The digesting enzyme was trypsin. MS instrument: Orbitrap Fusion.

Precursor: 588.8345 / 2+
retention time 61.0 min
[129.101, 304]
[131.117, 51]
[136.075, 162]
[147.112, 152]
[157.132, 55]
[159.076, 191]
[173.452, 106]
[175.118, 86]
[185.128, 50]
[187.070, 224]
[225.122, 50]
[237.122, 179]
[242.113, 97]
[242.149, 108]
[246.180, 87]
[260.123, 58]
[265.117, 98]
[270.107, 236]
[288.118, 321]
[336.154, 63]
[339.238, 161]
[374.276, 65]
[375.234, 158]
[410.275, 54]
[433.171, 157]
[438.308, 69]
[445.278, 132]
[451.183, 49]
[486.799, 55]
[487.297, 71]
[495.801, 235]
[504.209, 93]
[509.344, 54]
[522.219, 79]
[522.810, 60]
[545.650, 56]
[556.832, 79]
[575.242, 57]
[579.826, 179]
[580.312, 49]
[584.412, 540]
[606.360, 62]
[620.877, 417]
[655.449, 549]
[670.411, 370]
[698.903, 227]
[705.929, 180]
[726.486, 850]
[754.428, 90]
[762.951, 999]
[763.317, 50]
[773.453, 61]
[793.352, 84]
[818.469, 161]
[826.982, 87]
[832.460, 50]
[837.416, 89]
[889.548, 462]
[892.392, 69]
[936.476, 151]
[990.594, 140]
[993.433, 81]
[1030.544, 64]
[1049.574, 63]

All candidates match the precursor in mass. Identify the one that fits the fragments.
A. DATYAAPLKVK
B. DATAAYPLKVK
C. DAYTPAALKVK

A = DATYAAPLKVK.

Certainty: 0.99
Peak assignments: 129.101 y1-H2O; 136.075 immonium Y; 147.112 y1; 159.076 a2; 187.070 b2; 237.122 int. TY-CO; 246.180 y2; 260.123 a3; 265.117 int. TY; 270.107 b3-H2O; 288.118 b3; 336.154 int. ATY; 339.238 int. PLK; 374.276 y3; 410.275 int. APLK; 433.171 b4-H2O; 438.308 int. PLKV; 445.278 y8^2; 451.183 b4; 486.799 y9-H2O^2; 495.801 y9^2; 504.209 b5-H2O; 522.219 b5; 522.810 y10-NH3^2; 575.242 b6-H2O; 579.826 precursor-H2O^2; 584.412 y5; 655.449 y6; 726.486 y7; 889.548 y8; 990.594 y9; 1030.544 b10